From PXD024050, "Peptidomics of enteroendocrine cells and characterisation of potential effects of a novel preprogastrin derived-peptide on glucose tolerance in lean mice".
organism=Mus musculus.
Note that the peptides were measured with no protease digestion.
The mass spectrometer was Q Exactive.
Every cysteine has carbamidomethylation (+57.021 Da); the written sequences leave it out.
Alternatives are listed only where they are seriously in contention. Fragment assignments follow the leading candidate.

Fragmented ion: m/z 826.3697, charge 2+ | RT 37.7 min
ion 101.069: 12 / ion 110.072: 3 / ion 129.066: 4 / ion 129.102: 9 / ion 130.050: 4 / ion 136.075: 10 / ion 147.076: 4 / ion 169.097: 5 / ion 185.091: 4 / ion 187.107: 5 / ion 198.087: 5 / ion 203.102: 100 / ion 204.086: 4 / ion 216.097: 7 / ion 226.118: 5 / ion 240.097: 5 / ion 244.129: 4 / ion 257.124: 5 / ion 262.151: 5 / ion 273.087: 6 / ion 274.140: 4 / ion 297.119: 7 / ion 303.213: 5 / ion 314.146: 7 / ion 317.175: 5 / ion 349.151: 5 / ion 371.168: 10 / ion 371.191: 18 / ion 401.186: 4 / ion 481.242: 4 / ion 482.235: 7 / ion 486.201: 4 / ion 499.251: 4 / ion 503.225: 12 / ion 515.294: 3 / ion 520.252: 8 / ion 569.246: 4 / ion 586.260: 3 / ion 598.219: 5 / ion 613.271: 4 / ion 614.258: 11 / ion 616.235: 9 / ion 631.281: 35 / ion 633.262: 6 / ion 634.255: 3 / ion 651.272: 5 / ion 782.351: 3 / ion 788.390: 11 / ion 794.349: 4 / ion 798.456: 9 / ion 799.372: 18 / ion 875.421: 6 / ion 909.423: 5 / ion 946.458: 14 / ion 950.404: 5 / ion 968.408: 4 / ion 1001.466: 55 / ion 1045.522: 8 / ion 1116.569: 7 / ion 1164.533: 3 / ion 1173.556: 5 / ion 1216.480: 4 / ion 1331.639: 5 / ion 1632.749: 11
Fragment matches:
203.102: y2
274.140: y3
371.191: y4
499.251: y5
1001.466: y10
1164.533: y11
314.146: b3
651.272: b6
968.408: b9
185.091: y2-H2O
481.242: y5-H2O
297.119: b3-NH3
633.262: b6-H2O
950.404: b9-H2O
169.097: internal PA
198.087: internal QS-H2O
216.097: internal QS
226.118: internal QP
257.124: internal QQ
349.151: internal YGQ
503.225: internal PGYGQ
631.281: internal PGYGQQ
101.069: Q immonium
136.075: Y immonium
Leading candidate: GQQSSYPGYGQQPAPS [near certain, 99%]
Molecular formula: C71H102N20O26 | Intensity explained: 57% | Bond coverage: 8 of 15 | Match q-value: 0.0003 | Measured neutral mass: 1650.725 Da | Order not shown by the fragments: G1-Q3, P7-Y9, G10-Q11, P15-S16